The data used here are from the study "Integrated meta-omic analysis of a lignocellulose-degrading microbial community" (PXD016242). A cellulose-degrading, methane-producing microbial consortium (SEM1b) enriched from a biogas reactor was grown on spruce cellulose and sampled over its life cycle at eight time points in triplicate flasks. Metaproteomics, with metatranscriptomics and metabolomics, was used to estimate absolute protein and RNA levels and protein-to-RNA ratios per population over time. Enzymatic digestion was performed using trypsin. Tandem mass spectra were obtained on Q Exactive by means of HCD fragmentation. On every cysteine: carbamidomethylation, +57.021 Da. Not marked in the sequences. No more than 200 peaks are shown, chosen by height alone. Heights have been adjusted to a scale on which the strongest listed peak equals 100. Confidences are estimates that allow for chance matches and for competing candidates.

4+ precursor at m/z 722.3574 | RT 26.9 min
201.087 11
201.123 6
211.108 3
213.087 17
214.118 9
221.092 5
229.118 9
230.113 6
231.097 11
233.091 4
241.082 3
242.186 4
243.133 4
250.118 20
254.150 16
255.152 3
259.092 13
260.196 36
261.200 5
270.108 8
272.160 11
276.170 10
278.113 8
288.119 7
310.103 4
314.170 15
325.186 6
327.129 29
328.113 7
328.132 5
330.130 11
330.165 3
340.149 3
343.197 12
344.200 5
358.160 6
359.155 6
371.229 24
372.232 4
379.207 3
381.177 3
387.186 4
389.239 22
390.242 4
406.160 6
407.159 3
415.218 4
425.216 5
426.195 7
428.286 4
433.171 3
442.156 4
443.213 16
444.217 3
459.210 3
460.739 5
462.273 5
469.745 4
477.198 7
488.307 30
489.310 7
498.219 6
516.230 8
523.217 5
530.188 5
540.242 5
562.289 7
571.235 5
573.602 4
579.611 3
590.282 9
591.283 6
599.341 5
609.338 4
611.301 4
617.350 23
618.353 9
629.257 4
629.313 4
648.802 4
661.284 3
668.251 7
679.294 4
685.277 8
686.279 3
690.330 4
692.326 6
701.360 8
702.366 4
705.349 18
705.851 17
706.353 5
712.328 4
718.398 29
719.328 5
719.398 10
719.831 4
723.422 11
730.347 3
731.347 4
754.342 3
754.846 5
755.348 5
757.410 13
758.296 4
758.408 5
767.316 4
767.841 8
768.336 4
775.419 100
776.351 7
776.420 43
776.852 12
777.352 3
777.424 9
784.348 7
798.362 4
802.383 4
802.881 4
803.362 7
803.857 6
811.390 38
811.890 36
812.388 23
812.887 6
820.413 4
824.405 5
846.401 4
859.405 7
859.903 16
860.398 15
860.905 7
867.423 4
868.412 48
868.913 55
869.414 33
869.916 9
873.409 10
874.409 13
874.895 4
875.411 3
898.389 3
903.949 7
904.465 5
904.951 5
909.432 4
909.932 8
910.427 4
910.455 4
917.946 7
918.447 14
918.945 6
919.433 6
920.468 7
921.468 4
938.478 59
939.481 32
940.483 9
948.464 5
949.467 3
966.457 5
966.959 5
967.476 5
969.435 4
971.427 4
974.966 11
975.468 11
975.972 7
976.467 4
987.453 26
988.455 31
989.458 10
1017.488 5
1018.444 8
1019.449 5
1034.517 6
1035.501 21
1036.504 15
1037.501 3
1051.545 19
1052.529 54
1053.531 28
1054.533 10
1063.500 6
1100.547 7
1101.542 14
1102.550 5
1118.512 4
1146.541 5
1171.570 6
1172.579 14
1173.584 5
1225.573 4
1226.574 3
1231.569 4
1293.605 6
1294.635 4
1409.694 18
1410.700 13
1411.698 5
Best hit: LAEEFKGYIKDDPDNVNYGTEVELK
Match confidence: almost certain, 99%
Modifications: none
Error: +1.2 ppm
Bond coverage: 15 of 24
Protein: Basic membrane protein family protein (COPRO5265_0859, B5Y8V0)
Residues: 62-86
Observed mass: 2885.400 Da
Peak assignments: 201.087 = int(AE) | 201.123 = int(EV-CO) | 211.108 = int(EV-H2O) | 213.087 = int(DP) | 214.118 = int(NV) | 221.092 = int(GY) | 229.118 = int(EV) | 231.097 = int(TE) | 241.082 = int(EE-H2O) | 242.186 = y2-H2O+ | 243.133 = int(EL) | 250.118 = int(NY-CO) | 259.092 = int(EE) | 260.196 = y2+ | 261.200 = y2+ iso1 | 270.108 = int(GTE-H2O) | 276.170 = int(FK) | 278.113 = int(NY) | 288.119 = int(GTE) | 314.170 = b3+ | 327.129 = int(PDN) | 328.113 = int(DDP) | 328.132 = int(PDN) iso1 | 330.130 = int(AEE) | 330.165 = int(TEV) | 340.149 = int(EVE-H2O) | 358.160 = int(EVE) | 359.155 = int(KDD) | 371.229 = y3-H2O+ | 372.232 = y3-H2O+ iso1 | 379.207 = y7-H2O++ | 387.186 = int(GTEV) | 389.239 = y3+ | 390.242 = y3+ iso1 | 406.160 = int(EEF) | 407.159 = int(EEF) iso1 | 415.218 = a4+ | 426.195 = int(PDNV) | 442.156 = int(DPDN) | 443.213 = b4+ | 444.217 = b4+ iso1 | 459.210 = int(TEVE) | 460.739 = y8-H2O++ | 462.273 = int(KGYI) | 469.745 = y8++ | 477.198 = int(AEEF) | 488.307 = y4+ | 489.310 = y4+ iso1 | 540.242 = int(PDNVN) | 562.289 = a5+ | 590.282 = b5+ | 591.283 = b5+ iso1 | 599.341 = y5-H2O+ | 617.350 = y5+ | 618.353 = y5+ iso1 | 705.349 = b12++ | 705.851 = b12++ iso1 | 706.353 = b12++ iso2 | 718.398 = y6+ | 719.398 = y6+ iso1 | 757.410 = y7-H2O+ | 758.408 = y7-H2O+ iso1 | 775.419 = y7+ | 776.420 = y7+ iso1 | 777.424 = y7+ iso2 | 802.383 = b14-H2O++ | 802.881 = b14-H2O++ iso1 | 811.390 = b14++ | 811.890 = b14++ iso1 | 812.388 = b14++ iso2 | 812.887 = b14++ iso3 | 859.405 = b15-H2O++ | 859.903 = b15-NH3++ | 860.398 = b15-NH3++ iso1 | 860.905 = b15-NH3++ iso2 | 868.412 = b15++ | 868.913 = b15++ iso1 | 869.414 = b15++ iso2 | 869.916 = b15++ iso3 | 909.432 = b16-NH3++ | 909.932 = b16-NH3++ iso1 | 910.427 = b16-NH3++ iso2 | 917.946 = b16++ | 918.447 = b16++ iso1 | 918.945 = b16++ iso2 | 966.457 = b17-NH3++ | 966.959 = b17-NH3++ iso1 | 974.966 = b17++ | 975.468 = b17++ iso1 | 975.972 = b17++ iso2 | 976.467 = b17++ iso3 | 1034.517 = b9-NH3+ | 1035.501 = y9-NH3+ | 1036.504 = y9-NH3+ iso1 | 1037.501 = y9-NH3+ iso2 | 1051.545 = b9+ | 1052.529 = y9+ | 1053.531 = y9+ iso1 | 1054.533 = y9+ iso2 | 1409.694 = b12+ | 1410.700 = b12+ iso1 | 1411.698 = b12+ iso2
Probably mixed in: GTIAINGDYISYR/2 at m/z 721.87, with 272.160 = b3+ | 343.197 = b4+ | 425.216 = y3+ | 701.360 = y5+ | 873.409 = y7+ | 987.453 = y8+ | 1171.570 = y10+